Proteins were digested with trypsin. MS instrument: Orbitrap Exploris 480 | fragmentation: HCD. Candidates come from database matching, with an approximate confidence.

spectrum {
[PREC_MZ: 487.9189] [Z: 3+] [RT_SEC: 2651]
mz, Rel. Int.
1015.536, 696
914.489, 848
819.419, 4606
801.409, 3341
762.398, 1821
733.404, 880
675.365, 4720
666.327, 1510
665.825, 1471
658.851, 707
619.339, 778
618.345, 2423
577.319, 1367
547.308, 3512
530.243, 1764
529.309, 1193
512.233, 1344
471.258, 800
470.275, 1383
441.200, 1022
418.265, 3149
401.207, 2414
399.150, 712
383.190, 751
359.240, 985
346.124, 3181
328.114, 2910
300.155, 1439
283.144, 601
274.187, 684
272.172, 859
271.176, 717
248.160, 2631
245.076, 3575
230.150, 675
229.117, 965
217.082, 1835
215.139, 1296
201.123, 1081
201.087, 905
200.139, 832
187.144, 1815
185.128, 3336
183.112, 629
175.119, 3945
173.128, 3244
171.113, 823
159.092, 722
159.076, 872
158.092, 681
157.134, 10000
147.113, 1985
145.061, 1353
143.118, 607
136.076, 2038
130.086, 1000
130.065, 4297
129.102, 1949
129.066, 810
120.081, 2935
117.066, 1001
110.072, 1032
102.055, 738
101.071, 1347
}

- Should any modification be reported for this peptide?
  Modifications to report: none.

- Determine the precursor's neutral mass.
  1460.735 Da. Working: subtract the proton mass 1.00728 from the m/z, then multiply by 3.

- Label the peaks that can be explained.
  - y1, 147.113
- y2, 248.160
- y4, 418.265
- y5, 547.308
- y6, 618.345
- y7, 675.365
- y8, 762.398
- y9, 819.419
- b2, 185.128
- b3, 300.155
- b5, 530.243
- y1-H2O, 129.102
- y1-NH3, 130.086
- y2-H2O, 230.150
- y4-NH3²⁺, 201.123
- y9-H2O, 801.409
- y9-H2O²⁺, 401.207
- y10-H2O, 914.489
- y11-H2O, 1015.536
- b5-H2O, 512.233
- a2, 157.134
- internal GA-CO, 101.071
- internal GS-CO, 117.066
- internal GA, 129.066
- internal LG-CO, 143.118
- internal GS, 145.061
- internal LG, 171.113
- internal TL-CO, 187.144
- internal AE, 201.087
- internal TL, 215.139
- internal DE-CO, 217.082
- internal LD, 229.117
- internal DE, 245.076
- internal DET-H2O, 328.114
- internal DET, 346.124
- imm E, 102.055

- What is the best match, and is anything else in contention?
  * ALDETLGSGAEGLTK (prob. 99%)

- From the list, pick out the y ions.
  y1, y2, y4, y5, y6, y7, y8 and y9.

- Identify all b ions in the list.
  b2, b3 and b5.

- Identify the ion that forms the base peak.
  At m/z 157.134 the ion is a2, which denotes the first 2 residues (AL), charge 1+, minus CO.

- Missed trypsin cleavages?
  No.